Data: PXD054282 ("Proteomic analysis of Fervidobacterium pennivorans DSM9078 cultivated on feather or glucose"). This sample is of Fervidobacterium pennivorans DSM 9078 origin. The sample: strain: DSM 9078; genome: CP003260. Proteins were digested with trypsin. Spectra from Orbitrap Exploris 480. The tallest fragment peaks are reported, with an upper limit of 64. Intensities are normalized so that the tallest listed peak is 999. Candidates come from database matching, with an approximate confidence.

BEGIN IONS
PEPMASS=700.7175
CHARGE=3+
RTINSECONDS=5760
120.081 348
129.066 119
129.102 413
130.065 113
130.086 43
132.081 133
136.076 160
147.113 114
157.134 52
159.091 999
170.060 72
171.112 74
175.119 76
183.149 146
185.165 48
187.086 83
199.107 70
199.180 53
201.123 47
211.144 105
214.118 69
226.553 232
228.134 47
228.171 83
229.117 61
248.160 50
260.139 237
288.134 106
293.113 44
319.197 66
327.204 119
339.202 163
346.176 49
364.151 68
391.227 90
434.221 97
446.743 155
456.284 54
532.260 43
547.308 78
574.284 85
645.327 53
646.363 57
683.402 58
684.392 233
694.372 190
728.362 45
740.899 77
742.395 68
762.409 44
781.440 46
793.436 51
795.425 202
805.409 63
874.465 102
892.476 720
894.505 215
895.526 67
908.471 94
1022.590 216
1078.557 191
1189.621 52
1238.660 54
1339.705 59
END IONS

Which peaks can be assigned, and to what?
y1: 147.113
y2: 248.160
y3: 319.197
y4: 434.221
y5: 547.308
y6: 694.372
y7: 795.425
y8: 892.476
y8++: 446.743
y9: 1078.557
b2: 228.171
b4: 456.284
b6: 684.392
b7: 781.440
b7++: 391.227
b9: 1022.590
y1-H2O: 129.102
y1-NH3: 130.086
y8-H2O: 874.465
b2-NH3: 211.144
int PT-CO: 171.112
int PT: 199.107
int ID-CO: 201.123
int ID: 229.117
int PLQ: 339.202
int PTF: 346.176
int PTFLD: 574.284
int PTFLDA: 645.327
F immonium: 120.081
W immonium: 159.091

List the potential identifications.
1. VKIDVQ[+0.9840]PLQWPTFLDATK 95%

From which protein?
ABC-type dipeptide transport system, periplasmic component (Ferpe_0761, H9UBI5), residues 472 to 489.

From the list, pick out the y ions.
y1, y2, y3, y4, y5, y6, y7, y8 and y9.

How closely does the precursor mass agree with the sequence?
m/z calculated: 700.7174. Resulting error: +0.2 ppm.